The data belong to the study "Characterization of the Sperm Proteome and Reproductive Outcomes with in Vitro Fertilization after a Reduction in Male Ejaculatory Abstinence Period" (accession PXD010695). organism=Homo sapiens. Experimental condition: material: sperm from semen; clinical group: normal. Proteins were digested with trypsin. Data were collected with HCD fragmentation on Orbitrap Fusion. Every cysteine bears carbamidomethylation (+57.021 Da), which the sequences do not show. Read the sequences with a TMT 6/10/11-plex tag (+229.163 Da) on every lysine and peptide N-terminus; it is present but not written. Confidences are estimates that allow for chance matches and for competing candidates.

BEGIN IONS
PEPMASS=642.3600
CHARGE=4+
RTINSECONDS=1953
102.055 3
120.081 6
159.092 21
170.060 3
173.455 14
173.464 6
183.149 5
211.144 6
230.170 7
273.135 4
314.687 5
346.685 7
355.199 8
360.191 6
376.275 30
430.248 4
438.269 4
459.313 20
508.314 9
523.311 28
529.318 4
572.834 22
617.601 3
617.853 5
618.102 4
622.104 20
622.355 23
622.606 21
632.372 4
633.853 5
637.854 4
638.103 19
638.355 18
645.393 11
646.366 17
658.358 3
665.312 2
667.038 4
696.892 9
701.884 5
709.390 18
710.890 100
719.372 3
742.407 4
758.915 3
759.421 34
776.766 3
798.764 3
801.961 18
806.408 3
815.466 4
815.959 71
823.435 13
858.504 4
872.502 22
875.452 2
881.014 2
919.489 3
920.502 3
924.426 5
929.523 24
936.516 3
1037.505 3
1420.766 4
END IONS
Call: EAVEKEFEPLLNWM[+15.9949]K [99%]
Formula: C110[13C]12H191N22[15N]3O32S; Calculated mass: 2565.4121 Da; Share of listed intensity explained: 74%; Backbone bonds with an ion: 13 of 14; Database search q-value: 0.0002; Source protein: Endoplasmin (HSP90B1, P14625); Protein's organism: Homo sapiens; Neutral mass: 2565.411 Da; Residues whose order the peaks leave open: E1-A2
What each peak is: 102.055 (immonium E) | 120.081 (immonium F) | 159.092 (immonium W) | 183.149 (internal PL-CO) | 211.144 (internal PL) | 230.170 (tag ion) | 346.685 (y3-NH3 2+) | 355.199 (y3 2+) | 376.275 (y1) | 430.248 (b2) | 438.269 (internal PLLN) | 459.313 (y2-CH4SO) | 508.314 (b5 2+) | 523.311 (y2) | 529.318 (b3) | 572.834 (b6 2+) | 637.854 (parent-H2O 4+) | 638.103 (parent-NH3 4+) | 638.355 (y8 2+) | 645.393 (y3-CH4SO) | 646.366 (b7 2+) | 658.358 (b4) | 701.884 (b8-H2O 2+) | 709.390 (y3) | 710.890 (b8 2+) | 759.421 (b9 2+) | 806.408 (y4-NH3) | 815.959 (b10 2+) | 823.435 (y4) | 872.502 (b11 2+) | 919.489 (y5-NH3) | 929.523 (b12 2+) | 936.516 (y5) | 1420.766 (b8)